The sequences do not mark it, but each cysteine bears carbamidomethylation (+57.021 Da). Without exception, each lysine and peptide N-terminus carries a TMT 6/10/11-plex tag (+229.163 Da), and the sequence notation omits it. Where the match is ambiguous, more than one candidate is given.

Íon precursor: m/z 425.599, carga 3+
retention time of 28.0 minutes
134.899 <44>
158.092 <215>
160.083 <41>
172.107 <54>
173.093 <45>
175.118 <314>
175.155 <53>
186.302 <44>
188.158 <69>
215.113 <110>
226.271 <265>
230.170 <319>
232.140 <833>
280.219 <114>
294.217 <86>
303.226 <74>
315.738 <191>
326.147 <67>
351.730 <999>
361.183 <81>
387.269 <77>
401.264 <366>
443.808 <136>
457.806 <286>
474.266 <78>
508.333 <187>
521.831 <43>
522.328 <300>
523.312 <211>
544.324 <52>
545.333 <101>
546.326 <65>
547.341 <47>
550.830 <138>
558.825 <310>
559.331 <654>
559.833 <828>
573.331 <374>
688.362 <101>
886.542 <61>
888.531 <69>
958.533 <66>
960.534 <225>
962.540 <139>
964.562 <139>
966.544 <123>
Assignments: {"y1 +R": 175.118, "y2 +G": 232.140, "y3 +E": 361.183, "y4 +L": 474.266, "y5 +V": 573.331, "y6 +D": 688.362, "b1(2+) +K": 294.217, "b2(2+) +D": 351.730, "b3(2+) +V": 401.264, "b4(2+) +L": 457.806, "b5(2+) +E": 522.328, "y1-NH3": 158.092, "y2-NH3": 215.113, "whole tag": 230.170}
Candidates, best first:
#1 KDVLEGR: 0.99
PTMs: only the fixed ones; Formula: C50[13C]8H101N13[15N]2O16; Monoisotopic mass: 1273.7760 Da; Share of listed intensity explained: 49%; Bonds covered: 6 of 6; Source protein: Tyrosine-protein phosphatase non-receptor type 14 (PTPN14, Q15678); Position in protein: 124-130; Species: Homo sapiens; Stretches of unproven order: none

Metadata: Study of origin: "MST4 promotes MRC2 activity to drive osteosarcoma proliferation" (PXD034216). The sample under study is from Homo sapiens. Experimental condition: strain: SaOS-2; material: osteosarcoma cells; tmt mix: MST4 overexpression and empty vector control, three replicates each. Proteins were proteolysed with trypsin. Spectra were recorded on Orbitrap Fusion using HCD fragmentation.